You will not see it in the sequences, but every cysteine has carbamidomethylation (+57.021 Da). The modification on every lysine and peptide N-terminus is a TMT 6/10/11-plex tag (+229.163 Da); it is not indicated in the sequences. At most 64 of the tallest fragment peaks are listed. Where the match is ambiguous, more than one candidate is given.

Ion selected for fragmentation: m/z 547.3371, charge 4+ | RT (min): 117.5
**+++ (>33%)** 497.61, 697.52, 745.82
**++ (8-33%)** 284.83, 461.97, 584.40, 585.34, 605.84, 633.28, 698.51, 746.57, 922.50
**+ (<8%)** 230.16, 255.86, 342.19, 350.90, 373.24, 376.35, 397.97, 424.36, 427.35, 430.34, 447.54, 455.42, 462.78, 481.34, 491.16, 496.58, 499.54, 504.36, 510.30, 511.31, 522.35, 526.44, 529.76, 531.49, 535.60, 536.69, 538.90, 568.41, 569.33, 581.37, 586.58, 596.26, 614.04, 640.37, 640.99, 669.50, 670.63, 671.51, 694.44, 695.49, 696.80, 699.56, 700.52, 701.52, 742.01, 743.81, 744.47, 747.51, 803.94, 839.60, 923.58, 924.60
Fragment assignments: 373.24 y3 | 430.34 b2 | 461.97 y8++ | 497.61 y11+++ | 510.30 y4 | 581.37 y5 | 584.40 b4 | 585.34 b4 isotope | 605.84 b13+++ | 633.28 b8++ | 640.37 y9++ | 694.44 y6 | 695.49 y6 isotope | 697.52 b5 | 698.51 b5 isotope | 745.82 y11++ | 922.50 y8 | 923.58 y8 isotope
Top candidate: LSPGIPLKPMLAHPTR
Confidence in the match: 99%
PTMs: only the fixed ones | Monoisotopic mass: 2185.3175 Da | Explained intensity: 71% | Bonds covered: 9 of 15

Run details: The biological source of the sample is Homo sapiens. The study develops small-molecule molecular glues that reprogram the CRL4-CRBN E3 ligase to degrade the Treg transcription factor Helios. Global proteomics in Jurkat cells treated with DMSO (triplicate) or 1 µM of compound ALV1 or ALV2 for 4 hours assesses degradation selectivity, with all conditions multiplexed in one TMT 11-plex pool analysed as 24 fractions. Conditions of this sample: run type: fraction series; strain: Jurkat; material: cells; health: T-cell acute lymphoblastic leukemia cell line; time: 4 hours; tmt channels: vehicle (DMSO) x3, ALV1 1 µM, ALV2 1 µM; fraction: 10. The enzyme used for digestion was trypsin. The fragmentation method was CID, and the measurements were made on Orbitrap Fusion Lumos. The fragment scans are low resolution (about ±0.5 m/z).